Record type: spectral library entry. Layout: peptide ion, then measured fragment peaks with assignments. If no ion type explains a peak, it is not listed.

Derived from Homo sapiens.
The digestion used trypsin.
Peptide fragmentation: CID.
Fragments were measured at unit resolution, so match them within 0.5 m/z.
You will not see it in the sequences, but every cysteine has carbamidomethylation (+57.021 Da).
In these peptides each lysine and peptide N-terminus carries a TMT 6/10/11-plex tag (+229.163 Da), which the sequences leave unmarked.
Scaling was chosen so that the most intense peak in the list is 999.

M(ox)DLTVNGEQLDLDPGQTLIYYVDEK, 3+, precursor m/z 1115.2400
376.13	322	y(1)
605.20	256	b(3)
719.28	293	y(4)
787.83	192	b(12)++
805.27	377	b(5)
806.13	205	b(5) isotope
828.20	297	y(12)++
882.37	744	y(5)
919.28	189	b(6)
1045.28	999	y(6)
1046.24	360	y(6) isotope
1150.19	338	b(19)++
1158.40	299	y(7)
1232.03	230	b(20)++
1346.69	235	b(10)
1370.13	203	y(22)++
1574.83	348	b(12)
1671.68	201	b(13)-H2O
1689.89	724	b(13)
1690.78	279	b(13) isotope
1786.89	222	b(14)
Est. probability: 0.99

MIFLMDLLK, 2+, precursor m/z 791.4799
361.11	429	b(1)
376.20	678	y(1)
474.20	550	b(2)
475.34	145	b(2) isotope
489.19	505	y(2)
593.35	158	a(3)
602.34	999	y(3)
621.19	471	b(3)
717.35	446	y(4)
734.33	682	b(4)
735.39	178	b(4) isotope
782.38	447	p-H2O++
848.36	441	y(5)
865.30	271	b(5)
961.38	468	y(6)
1093.50	313	b(7)
1108.53	538	y(7)
1109.52	268	y(7) isotope
1221.75	302	y(8)
Est. probability: 0.99